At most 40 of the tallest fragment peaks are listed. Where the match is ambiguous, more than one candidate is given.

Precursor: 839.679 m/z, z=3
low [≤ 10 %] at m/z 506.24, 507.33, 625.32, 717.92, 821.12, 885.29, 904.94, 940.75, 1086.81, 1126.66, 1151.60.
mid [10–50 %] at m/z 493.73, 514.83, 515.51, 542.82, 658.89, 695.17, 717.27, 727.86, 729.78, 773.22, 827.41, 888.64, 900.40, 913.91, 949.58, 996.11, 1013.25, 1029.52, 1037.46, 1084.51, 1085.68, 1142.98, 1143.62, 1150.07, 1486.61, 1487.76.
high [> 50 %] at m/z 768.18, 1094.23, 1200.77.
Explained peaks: 900.40 y8; 625.32 y11 2+; 717.27 y13 2+; 885.29 b7; 1013.25 b8; 1084.51 b9; 727.86 b13 2+; 888.64 b16 2+; 1142.98 b20 2+; 1200.77 b21 2+; 1126.66 y21-H3PO4 2+; 493.73 b9-H3PO4 2+; 1037.46 b19-H3PO4 2+; 1094.23 b20-H3PO4 2+; 729.78 b20-H3PO4 3+; 768.18 b21-H3PO4 3+ or y15-H3PO4 2+; 1151.60 b21-H3PO4 2+ or y11-H3PO4; 1085.68 b9 isotope
Best match: S[Phospho]RDEVM[Oxidation]AQAPSDAYSAS[Phospho]KTIDV 0.40; or S[Phospho]RDEVM[Oxidation]AQAPSDAYS[Phospho]ASKTIDV 0.30; or S[Phospho]RDEVM[Oxidation]AQAPSDAYSASKT[Phospho]IDV 0.20; or S[Phospho]RDEVM[Oxidation]AQAPSDAY[Phospho]SASKTIDV 0.10
Too few site-determining ions to place the modification firmly.
Measured neutral mass: 2516.015 Da

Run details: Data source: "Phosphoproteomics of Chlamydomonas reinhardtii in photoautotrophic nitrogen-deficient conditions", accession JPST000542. Conditions of this sample: organism: Chlamydomonas reinhardtii; material: cells; genotype: wild type; medium: photoautotrophic, nitrogen-deficient, air with 5% CO2. Cleaved with trypsin. What were the spectra measured on? LTQ Orbitrap. Fragment tolerance: 0.5 m/z.